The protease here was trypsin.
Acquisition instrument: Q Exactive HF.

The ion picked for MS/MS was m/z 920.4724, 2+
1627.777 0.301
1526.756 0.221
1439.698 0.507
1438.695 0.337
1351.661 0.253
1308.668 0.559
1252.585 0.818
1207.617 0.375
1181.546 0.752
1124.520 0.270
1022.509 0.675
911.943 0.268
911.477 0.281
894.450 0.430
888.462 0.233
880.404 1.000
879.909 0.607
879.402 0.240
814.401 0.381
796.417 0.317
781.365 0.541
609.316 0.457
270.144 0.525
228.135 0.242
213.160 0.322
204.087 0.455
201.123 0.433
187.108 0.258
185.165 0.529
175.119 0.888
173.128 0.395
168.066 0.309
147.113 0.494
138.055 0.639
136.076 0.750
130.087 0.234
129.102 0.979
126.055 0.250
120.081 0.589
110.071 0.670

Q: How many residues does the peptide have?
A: The peptide has 15 residues.

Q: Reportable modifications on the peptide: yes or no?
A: Yes, it bears carbamidomethylation on K7.

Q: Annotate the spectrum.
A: 175.119 y1 | 609.316 y4 | 781.365 y6 | 894.450 y7 | 1022.509 y8 | 1207.617 y9 | 1308.668 y10 | 1439.698 y11 | 1526.756 y12 | 1627.777 y13 | 814.401 y13 2+ | 213.160 b2 | 185.165 a2 | 911.477 parent-H2O 2+ | 120.081 imm(F)

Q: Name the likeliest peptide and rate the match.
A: LVTSMTK[Carbamidomethyl]QLGDFWTR, 0.90

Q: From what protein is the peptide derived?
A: Laminin subunit beta-3 (LAMB3, Q13751), residues 1028 to 1042.

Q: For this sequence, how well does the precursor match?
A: We calculate m/z 920.4747, so the error is -2.5 ppm.